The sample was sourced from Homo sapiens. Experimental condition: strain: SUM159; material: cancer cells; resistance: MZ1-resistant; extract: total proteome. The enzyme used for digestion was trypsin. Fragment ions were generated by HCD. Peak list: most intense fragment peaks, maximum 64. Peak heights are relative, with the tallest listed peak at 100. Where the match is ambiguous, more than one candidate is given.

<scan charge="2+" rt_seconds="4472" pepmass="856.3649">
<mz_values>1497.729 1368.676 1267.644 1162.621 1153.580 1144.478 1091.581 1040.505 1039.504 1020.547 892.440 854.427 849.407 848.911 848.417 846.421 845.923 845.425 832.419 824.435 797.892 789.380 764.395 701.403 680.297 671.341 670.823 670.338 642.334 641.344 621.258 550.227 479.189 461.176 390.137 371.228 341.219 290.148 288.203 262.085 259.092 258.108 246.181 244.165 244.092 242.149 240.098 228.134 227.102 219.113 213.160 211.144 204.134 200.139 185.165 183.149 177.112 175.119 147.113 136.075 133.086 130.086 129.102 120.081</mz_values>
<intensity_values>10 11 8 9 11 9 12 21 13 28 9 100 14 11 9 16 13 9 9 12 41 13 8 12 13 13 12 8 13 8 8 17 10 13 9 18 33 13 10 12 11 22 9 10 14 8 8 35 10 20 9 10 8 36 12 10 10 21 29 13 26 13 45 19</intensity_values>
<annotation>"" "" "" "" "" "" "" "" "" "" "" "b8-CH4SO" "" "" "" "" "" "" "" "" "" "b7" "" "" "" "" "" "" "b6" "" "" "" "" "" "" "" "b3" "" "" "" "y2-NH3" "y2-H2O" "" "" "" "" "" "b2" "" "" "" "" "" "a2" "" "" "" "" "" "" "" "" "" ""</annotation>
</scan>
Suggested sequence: NILVSDM[Oxidation]EM[Oxidation]NEQQE
Probability: 0.90
Mods: oxidation on M7 and oxidation on M9
Mass error: +4.4 ppm
Matched intensity: 26%
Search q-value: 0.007
Protein: C-type mannose receptor 2 (MRC2, Q9UBG0)
Location: 1466-1479
Taxon: Homo sapiens
Measured neutral mass: 1710.715 Da
Order not shown by the fragments: N1-I2, V4-D6, E8-E14